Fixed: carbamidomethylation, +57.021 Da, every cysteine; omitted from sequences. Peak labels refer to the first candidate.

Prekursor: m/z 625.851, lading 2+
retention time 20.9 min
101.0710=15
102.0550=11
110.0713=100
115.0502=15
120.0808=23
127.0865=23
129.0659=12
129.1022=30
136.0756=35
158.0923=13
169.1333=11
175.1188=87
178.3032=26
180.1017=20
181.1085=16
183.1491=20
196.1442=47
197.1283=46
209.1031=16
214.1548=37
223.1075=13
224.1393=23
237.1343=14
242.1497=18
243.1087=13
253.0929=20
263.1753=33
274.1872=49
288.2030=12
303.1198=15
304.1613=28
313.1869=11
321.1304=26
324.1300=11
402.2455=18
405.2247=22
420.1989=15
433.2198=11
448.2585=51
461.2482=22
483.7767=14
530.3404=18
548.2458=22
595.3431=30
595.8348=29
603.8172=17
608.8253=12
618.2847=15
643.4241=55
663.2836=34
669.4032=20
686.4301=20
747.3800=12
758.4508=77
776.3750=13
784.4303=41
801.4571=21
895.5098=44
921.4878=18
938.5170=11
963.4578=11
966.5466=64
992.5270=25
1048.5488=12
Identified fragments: none
Best candidate: none found
Precursor neutral mass: 1249.687 Da

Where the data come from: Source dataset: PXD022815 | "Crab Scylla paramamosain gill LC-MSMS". Sample from Scylla paramamosain. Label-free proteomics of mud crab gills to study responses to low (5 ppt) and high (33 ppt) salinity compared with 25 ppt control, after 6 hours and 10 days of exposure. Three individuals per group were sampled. The proteins were cleaved with trypsin. Fragment spectra were generated by HCD and measured on Orbitrap Fusion Lumos.